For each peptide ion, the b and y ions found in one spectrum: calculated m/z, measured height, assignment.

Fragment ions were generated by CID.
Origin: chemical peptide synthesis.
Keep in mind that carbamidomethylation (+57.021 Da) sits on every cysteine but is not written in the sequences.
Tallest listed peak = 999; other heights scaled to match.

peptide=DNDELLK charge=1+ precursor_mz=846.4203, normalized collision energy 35
1. mz[260.197]=80 = y2
2. mz[345.104]=120 = b3
3. mz[373.281]=200 = y3
4. mz[474.147]=280 = b4
5. mz[502.324]=390 = y4
6. mz[587.231]=529 = b5
7. mz[617.350]=130 = y5
8. mz[700.315]=240 = b6
9. mz[731.393]=999 = y6

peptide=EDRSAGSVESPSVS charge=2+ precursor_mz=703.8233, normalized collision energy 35
1. mz[389.203]=322 = y4
2. mz[466.209]=64 = b9^2+
3. mz[476.235]=258 = y5
4. mz[509.725]=64 = b10^2+
5. mz[558.252]=129 = b11^2+
6. mz[559.247]=64 = b5
7. mz[581.789]=999 = y12^2+
8. mz[601.768]=64 = b12^2+
9. mz[605.278]=64 = y6
10. mz[616.269]=129 = b6
11. mz[639.302]=32 = y13^2+
12. mz[651.302]=580 = b13^2+
13. mz[802.369]=226 = b8
14. mz[848.400]=64 = y9
15. mz[931.412]=419 = b9
16. mz[1018.444]=516 = b10

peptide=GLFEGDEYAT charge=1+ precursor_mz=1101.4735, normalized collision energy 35
1. mz[447.224]=20 = b4
2. mz[619.272]=40 = b6
3. mz[655.257]=30 = y6
4. mz[748.315]=110 = b7
5. mz[784.300]=70 = y7
6. mz[911.378]=480 = b8
7. mz[931.368]=80 = y8
8. mz[982.415]=999 = b9

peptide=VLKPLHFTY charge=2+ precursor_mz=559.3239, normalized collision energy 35
1. mz[182.081]=50 = y1
2. mz[213.160]=140 = b2
3. mz[283.129]=170 = y2
4. mz[284.132]=10 = y4^2+
5. mz[340.674]=10 = y5^2+
6. mz[341.255]=50 = b3
7. mz[344.729]=40 = b6^2+
8. mz[418.263]=140 = b7^2+
9. mz[430.197]=110 = y3
10. mz[438.307]=20 = b4
11. mz[453.248]=549 = y7^2+
12. mz[468.787]=719 = b8^2+
13. mz[509.790]=170 = y8^2+
14. mz[551.392]=330 = b5
15. mz[567.256]=50 = y4
16. mz[680.340]=30 = y5
17. mz[688.450]=310 = b6
18. mz[777.393]=999 = y6
19. mz[835.519]=250 = b7
20. mz[905.488]=509 = y7
21. mz[936.567]=60 = b8
22. mz[1018.572]=30 = y8

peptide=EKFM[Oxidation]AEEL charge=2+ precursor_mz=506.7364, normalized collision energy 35
1. mz[258.145]=77 = b2
2. mz[261.145]=500 = y2
3. mz[376.668]=77 = b6^2+
4. mz[390.187]=269 = y3
5. mz[405.213]=115 = b3
6. mz[441.189]=500 = b7^2+
7. mz[442.215]=999 = y7^2+
8. mz[461.224]=653 = y4
9. mz[552.249]=269 = b4
10. mz[608.260]=115 = y5
11. mz[623.286]=230 = b5
12. mz[752.328]=423 = b6
13. mz[755.328]=615 = y6
14. mz[881.371]=615 = b7
15. mz[883.423]=38 = y7

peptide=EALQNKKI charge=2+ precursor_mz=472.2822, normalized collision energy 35
1. mz[201.087]=169 = b2
2. mz[260.197]=253 = y2
3. mz[314.171]=70 = b3
4. mz[315.700]=56 = y5^2+
5. mz[342.687]=28 = b6^2+
6. mz[372.242]=647 = y6^2+
7. mz[388.292]=155 = y3
8. mz[406.735]=999 = b7^2+
9. mz[407.761]=971 = y7^2+
10. mz[442.230]=211 = b4
11. mz[502.335]=267 = y4
12. mz[556.273]=42 = b5
13. mz[630.393]=253 = y5
14. mz[684.367]=98 = b6
15. mz[743.477]=183 = y6
16. mz[812.462]=225 = b7
17. mz[814.515]=42 = y7

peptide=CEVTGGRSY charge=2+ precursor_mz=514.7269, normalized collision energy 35
1. mz[182.081]=70 = y1
2. mz[269.113]=50 = y2
3. mz[290.081]=470 = b2
4. mz[320.656]=10 = y6^2+
5. mz[370.190]=20 = y7^2+
6. mz[380.674]=30 = b7^2+
7. mz[389.149]=609 = b3
8. mz[424.190]=180 = b8^2+
9. mz[425.214]=130 = y3
10. mz[434.712]=20 = y8^2+
11. mz[482.236]=170 = y4
12. mz[490.197]=190 = b4
13. mz[539.257]=529 = y5
14. mz[547.218]=20 = b5
15. mz[640.305]=999 = y6
16. mz[739.373]=629 = y7
17. mz[760.341]=70 = b7
18. mz[847.373]=40 = b8
19. mz[868.416]=10 = y8

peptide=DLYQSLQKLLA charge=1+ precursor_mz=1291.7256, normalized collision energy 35
1. mz[444.318]=20 = y4
2. mz[520.240]=20 = b4
3. mz[572.377]=30 = y5
4. mz[607.272]=40 = b5
5. mz[685.461]=30 = y6
6. mz[720.356]=110 = b6
7. mz[772.493]=20 = y7
8. mz[848.415]=120 = b7
9. mz[976.510]=70 = b8
10. mz[1063.615]=20 = y9
11. mz[1089.594]=999 = b9
12. mz[1176.699]=60 = y10
13. mz[1202.678]=899 = b10

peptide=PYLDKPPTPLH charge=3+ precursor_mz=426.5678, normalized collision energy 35
1. mz[156.077]=85 = y1
2. mz[234.134]=42 = y4^2+
3. mz[261.123]=191 = b2
4. mz[269.161]=21 = y2
5. mz[282.661]=21 = y5^2+
6. mz[309.168]=21 = b5^2+
7. mz[331.187]=404 = y6^2+
8. mz[357.695]=128 = b6^2+
9. mz[366.214]=64 = y3
10. mz[374.207]=64 = b3
11. mz[395.235]=170 = y7^2+
12. mz[406.221]=106 = b7^2+
13. mz[452.748]=64 = y8^2+
14. mz[456.745]=64 = b8^2+
15. mz[467.261]=170 = y4
16. mz[489.234]=999 = b4
17. mz[505.271]=21 = b9^2+
18. mz[509.290]=510 = y9^2+
19. mz[561.813]=340 = b10^2+
20. mz[564.314]=85 = y5
21. mz[590.822]=170 = y10^2+
22. mz[617.329]=85 = b5
23. mz[661.367]=128 = y6